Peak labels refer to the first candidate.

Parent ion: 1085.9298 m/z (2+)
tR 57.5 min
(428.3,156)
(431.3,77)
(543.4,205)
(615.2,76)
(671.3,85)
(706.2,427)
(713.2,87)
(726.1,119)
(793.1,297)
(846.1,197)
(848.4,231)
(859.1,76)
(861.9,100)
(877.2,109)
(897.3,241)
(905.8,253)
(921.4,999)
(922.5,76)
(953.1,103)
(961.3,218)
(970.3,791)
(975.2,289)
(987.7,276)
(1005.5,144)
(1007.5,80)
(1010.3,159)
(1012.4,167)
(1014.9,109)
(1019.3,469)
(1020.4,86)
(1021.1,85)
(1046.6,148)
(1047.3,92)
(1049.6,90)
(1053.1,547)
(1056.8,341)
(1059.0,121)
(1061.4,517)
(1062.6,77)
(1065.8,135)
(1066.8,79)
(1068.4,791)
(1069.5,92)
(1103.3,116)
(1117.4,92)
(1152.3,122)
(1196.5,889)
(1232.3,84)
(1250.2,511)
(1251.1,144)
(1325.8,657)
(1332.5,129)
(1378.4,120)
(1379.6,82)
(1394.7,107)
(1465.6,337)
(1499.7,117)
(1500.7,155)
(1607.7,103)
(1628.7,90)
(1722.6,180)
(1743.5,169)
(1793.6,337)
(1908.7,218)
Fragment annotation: y7 846.1; y8 +E 975.2; y9 +Q 1103.3; y10 +F 1250.2; y11 +Q 1378.4; y12 +S 1465.6; y13 +Y 1628.7; y14 +D 1743.5; b2 +(+229.16)-VV 428.3; b3 +D 543.4; b4 +Y 706.2; b5 +S 793.1; b6 +Q 921.4; b7 +F 1068.4; b8 +Q 1196.5; b9 +E 1325.8; b11 +S(+79.97)D 1607.7; b12 +D 1722.6; b13 +A 1793.6; b14 +D 1908.7; y4-18 431.3; y8-98 877.2; y10-98 1152.3; y10-18 1232.3; b10-98 1394.7; b6 13C 922.5; b7 13C 1069.5; y10 13C 1251.1; y11 13C 1379.6
Call: (+229.16)-VVDYSQFQES(+79.97)DDADED
Est. probability: 0.99
Other possibilities: none close
Calculated mass: 2169.8466 Da | Bonds covered: 12 of 15 | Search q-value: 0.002 | Protein match: Nuclear ubiquitous casein and cyclin-dependent kinase substrate 1 (NUCKS1, Q9H1E3) | Measured neutral mass: 2169.845 Da

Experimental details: The sample was sourced from Homo sapiens. Experimental condition: strain: HEK293T; material: cells; extract: phosphopeptide enrichment (Fe-NTA); fraction: 2. Digestion: trypsin. The fragmentation method was CID, and the measurements were made on Orbitrap Fusion Lumos. The fragment scans are low resolution (about ±0.5 m/z).